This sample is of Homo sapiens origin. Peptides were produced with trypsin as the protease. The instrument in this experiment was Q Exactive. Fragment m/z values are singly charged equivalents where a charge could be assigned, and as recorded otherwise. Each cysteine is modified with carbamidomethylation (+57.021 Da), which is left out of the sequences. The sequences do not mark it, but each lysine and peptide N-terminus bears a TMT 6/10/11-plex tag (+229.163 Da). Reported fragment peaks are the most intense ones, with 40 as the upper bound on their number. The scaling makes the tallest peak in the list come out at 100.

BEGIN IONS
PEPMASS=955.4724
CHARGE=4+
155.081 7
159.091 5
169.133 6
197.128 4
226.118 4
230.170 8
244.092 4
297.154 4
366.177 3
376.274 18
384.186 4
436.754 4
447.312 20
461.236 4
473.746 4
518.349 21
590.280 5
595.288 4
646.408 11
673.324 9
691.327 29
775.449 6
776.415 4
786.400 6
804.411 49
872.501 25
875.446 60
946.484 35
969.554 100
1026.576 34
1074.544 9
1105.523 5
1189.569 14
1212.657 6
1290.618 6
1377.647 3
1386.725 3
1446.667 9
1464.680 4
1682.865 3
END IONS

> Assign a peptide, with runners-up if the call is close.
1. ACETIAAQDTSSPVFGGQSPGAASSWGPPEQAAK, probability 0.99

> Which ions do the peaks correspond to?
376.27 is y1; 447.31 is y2; 518.35 is y3; 646.41 is y4; 775.45 is y5; 872.50 is y6; 436.75 is y6²⁺; 969.55 is y7; 1026.58 is y8; 1212.66 is y9; 1386.73 is y11; 1682.87 is y15; 461.24 is b2; 590.28 is b3; 691.33 is b4; 804.41 is b5; 875.45 is b6; 946.48 is b7; 1074.54 is b8; 1189.57 is b9; 1290.62 is b10; 1377.65 is b11; 1464.68 is b12; 786.40 is b5-H2O; 1446.67 is b12-H2O; 776.42 is a5; 155.08 is internal PG; 169.13 is internal PV-CO; 197.13 is internal PV; 226.12 is internal PGA; 244.09 is internal QD; 297.15 is internal PGAA; 384.19 is internal PGAAS; 159.09 is immonium W; 230.17 is intact tag

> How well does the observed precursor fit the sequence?
With a calculated m/z of 955.4729, the error comes to -0.5 ppm.

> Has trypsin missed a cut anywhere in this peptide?
None.

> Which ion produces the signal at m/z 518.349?
The ion y3 gives the peak at m/z 518.349; it corresponds to the last 3 residues (AAK), charge 1+.

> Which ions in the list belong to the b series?
b2, b3, b4, b5, b6, b7, b8, b9, b10, b11 and b12.